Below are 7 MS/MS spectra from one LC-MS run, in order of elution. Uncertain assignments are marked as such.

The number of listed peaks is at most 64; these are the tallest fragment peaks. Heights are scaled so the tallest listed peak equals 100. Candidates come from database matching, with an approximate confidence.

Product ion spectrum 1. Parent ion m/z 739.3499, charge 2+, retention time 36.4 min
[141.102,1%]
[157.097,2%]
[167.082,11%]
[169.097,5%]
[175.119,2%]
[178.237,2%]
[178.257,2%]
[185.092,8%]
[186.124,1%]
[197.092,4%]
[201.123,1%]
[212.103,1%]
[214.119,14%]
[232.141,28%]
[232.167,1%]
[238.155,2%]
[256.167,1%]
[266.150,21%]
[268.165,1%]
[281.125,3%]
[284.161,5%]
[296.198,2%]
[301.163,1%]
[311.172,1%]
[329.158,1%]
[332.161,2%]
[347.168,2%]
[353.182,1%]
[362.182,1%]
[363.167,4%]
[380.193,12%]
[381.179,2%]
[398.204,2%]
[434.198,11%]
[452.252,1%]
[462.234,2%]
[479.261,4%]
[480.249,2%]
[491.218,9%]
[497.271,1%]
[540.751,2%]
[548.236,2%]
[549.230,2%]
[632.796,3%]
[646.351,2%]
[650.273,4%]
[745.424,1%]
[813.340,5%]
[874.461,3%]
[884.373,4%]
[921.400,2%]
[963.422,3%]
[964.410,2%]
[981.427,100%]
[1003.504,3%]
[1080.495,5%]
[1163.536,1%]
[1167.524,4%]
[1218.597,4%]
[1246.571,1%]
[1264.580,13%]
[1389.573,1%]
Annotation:
mz,ion
175.119,y1
232.141,y2
347.168,y3
434.198,y4
549.230,y5
650.273,y6
813.340,y7
884.373,y8
981.427,y9
491.218,y9^2
1080.495,y10
540.751,y10^2
1167.524,y11
1264.580,y12
632.796,y12^2
214.119,b2
311.172,b3
398.204,b4
497.271,b5
329.158,y3-H2O
963.422,y9-H2O
197.092,b2-NH3
380.193,b4-H2O
381.179,b4-NH3
479.261,b5-H2O
480.249,b5-NH3
186.124,a2
141.102,internal-PA-CO
157.097,internal-PS-CO
167.082,internal-PS-H2O
169.097,internal-PA
185.092,internal-PS
212.103,internal-NP
266.150,internal-PSV-H2O
268.165,internal-VPA
284.161,internal-PSV
332.161,internal-PAY
452.252,internal-PSVPA
548.236,internal-PAYTD
Putative peptide: VNPSVPAYTDSN[+0.9840]GR (very strong, 99%)

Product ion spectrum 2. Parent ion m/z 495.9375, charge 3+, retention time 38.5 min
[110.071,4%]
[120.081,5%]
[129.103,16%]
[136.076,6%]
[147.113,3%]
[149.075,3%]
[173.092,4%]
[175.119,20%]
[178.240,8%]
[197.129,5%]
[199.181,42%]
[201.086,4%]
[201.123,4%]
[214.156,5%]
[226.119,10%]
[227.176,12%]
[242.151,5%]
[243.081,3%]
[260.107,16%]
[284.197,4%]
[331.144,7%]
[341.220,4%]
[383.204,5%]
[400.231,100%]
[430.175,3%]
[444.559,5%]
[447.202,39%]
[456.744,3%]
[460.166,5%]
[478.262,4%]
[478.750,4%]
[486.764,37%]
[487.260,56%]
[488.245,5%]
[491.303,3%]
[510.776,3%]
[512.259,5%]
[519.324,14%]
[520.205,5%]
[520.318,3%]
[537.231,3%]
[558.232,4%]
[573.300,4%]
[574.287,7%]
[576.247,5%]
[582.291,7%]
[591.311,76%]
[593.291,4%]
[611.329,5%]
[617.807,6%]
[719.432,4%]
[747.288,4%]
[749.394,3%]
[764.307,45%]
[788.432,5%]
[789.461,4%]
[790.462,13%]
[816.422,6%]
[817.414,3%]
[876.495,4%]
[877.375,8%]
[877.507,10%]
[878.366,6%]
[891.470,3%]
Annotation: -
Putative peptide: unidentified

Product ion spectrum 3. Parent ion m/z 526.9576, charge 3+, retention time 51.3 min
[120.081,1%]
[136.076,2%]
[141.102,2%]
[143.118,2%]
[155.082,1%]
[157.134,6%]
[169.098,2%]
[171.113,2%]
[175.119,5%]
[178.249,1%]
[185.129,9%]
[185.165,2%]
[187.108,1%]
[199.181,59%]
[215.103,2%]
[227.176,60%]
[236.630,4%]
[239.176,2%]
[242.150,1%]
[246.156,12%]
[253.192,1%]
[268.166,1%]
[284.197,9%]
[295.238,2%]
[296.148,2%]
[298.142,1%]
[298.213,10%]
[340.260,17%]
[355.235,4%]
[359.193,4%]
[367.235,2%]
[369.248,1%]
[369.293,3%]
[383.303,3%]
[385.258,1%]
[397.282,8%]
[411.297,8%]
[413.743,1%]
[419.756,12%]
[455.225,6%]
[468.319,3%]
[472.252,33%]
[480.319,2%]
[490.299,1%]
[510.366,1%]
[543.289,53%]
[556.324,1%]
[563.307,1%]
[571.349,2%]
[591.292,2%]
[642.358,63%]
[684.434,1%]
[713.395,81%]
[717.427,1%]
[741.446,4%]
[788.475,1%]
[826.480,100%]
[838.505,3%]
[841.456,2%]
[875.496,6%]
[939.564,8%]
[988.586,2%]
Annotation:
mz,ion
175.119,y1
490.299,y4
717.427,y6
875.496,y8
988.586,y9
169.098,b2
268.166,b3
591.292,b6
296.148,b6^2
141.102,a2
Putative peptide: PAVDAHISANLTTIR (strong, 85%)

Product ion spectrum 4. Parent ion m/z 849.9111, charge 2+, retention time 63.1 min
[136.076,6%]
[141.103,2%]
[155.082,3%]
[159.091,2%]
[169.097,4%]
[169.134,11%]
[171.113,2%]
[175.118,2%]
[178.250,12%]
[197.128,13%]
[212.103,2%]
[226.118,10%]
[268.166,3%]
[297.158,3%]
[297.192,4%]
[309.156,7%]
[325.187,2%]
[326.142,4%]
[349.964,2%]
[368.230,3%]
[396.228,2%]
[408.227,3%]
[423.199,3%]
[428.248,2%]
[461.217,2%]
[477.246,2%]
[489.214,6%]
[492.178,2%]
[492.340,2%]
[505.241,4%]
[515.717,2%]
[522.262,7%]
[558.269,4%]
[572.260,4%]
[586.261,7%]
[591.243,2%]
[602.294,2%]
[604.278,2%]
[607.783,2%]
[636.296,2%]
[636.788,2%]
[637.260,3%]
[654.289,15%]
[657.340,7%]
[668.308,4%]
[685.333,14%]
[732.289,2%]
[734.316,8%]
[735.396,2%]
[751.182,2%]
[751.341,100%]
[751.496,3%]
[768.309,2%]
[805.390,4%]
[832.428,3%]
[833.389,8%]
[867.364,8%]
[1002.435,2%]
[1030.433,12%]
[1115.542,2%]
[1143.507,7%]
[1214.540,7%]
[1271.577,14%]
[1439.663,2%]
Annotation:
mz,ion
428.248,y5
768.309,b7
867.364,b8
1030.433,b9
515.717,b9^2
1143.507,b10
572.260,b10^2
1214.540,b11
607.783,b11^2
1271.577,b12
636.296,b12^2
1439.663,b14
805.390,b16^2
1002.435,a9
136.076,imm Y
Putative peptide: MGHPESEVYLAGPAVAA (very strong, 99%)

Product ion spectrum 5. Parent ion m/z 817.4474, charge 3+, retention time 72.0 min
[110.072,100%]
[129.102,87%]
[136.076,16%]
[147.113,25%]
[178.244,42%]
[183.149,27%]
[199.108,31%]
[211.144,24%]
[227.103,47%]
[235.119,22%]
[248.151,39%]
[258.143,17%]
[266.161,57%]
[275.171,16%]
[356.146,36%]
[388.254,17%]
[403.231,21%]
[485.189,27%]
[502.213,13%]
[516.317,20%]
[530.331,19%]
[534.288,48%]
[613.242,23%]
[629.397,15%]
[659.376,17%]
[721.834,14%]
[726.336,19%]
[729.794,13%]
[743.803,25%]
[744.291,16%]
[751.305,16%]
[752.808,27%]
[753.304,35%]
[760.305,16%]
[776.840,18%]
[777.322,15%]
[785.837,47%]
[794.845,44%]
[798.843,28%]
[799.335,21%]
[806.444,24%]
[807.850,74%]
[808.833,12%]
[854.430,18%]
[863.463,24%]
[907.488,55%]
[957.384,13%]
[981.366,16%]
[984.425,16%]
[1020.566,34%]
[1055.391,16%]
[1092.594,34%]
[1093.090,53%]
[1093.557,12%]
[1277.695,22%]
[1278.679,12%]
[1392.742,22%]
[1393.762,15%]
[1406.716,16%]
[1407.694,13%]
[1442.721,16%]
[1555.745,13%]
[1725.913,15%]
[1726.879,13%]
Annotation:
mz,ion
147.113,y1
403.231,y4
516.317,y5
629.397,y6
1392.742,y13
1725.913,y16
863.463,y16^2
1092.594,y20^2
266.161,b2
854.430,b15^2
129.102,y1-H2O
248.151,b2-H2O
110.072,imm H
136.076,imm Y
1093.090,y20^2 13C
Putative peptide: HKPIFTPHVDTGDYVIIINAAK as its M+1 isotope (strong, 90%)

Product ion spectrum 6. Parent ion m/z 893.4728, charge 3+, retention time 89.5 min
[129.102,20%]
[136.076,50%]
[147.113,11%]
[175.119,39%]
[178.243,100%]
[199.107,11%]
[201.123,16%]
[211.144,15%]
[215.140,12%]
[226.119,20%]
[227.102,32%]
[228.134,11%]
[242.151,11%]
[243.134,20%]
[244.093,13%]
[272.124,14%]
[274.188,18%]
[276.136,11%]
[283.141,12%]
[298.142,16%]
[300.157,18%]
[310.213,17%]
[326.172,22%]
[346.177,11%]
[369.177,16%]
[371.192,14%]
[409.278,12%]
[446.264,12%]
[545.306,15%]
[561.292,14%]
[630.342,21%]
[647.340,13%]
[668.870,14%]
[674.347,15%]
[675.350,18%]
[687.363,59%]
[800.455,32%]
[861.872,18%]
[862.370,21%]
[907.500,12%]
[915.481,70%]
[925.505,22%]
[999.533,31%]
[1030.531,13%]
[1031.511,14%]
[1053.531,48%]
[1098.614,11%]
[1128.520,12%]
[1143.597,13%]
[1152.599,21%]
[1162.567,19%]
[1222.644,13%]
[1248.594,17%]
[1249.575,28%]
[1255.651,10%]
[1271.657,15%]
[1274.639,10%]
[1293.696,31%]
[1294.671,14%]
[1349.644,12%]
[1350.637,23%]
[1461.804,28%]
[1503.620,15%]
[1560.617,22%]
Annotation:
mz,ion
175.119,y1
274.188,y2
630.342,y6
687.363,y7
800.455,y8
915.481,y9
1271.657,y12
925.505,b9
1222.644,b12
1293.696,b13
647.340,b13^2
326.172,b3-H2O
907.500,b9-H2O
226.119,internal-GPA
228.134,internal-IGG
272.124,internal-AEA
283.141,internal-GGPA
298.142,internal-PAE
369.177,internal-PAEA
Putative peptide: ETIARPGVTPAEAIENIDIGGPAMVR as its M+1 isotope (strong, 90%)

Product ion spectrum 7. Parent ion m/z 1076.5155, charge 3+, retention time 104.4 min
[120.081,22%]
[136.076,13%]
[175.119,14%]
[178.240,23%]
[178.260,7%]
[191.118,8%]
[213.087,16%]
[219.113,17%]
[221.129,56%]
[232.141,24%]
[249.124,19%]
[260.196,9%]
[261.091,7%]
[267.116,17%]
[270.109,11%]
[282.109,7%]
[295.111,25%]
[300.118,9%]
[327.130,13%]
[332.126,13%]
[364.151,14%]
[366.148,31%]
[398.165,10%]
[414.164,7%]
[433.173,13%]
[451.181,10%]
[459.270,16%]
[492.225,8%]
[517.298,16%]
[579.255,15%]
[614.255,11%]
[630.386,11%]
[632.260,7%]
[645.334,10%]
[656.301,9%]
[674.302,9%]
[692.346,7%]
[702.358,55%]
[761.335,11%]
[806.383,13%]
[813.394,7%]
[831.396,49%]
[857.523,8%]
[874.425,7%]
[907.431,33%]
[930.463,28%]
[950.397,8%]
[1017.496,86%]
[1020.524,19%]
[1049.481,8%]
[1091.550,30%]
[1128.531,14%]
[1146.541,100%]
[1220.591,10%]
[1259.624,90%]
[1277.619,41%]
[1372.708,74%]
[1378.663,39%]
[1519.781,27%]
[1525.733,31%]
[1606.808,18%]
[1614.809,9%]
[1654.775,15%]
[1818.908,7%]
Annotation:
mz,ion
260.196,y2
517.298,y5
630.386,y6
857.523,y8
1614.809,y14
249.124,b2
364.151,b3
451.181,b4
433.173,b4-H2O
221.129,a2
120.081,imm F
136.076,imm Y
Putative peptide: TFDSITFSDQSHFVYDNTTYNLLGAEIK as its M+1 isotope (strong, 90%)

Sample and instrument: The sample is from Moorella thermoacetica ATCC 39073. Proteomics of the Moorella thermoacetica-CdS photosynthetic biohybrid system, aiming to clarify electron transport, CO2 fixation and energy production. Sample conditions: strain: ATCC 39073. The protein sample was treated with trypsin for digestion. Fragmentation was carried out by HCD, with Orbitrap Fusion Lumos as the instrument.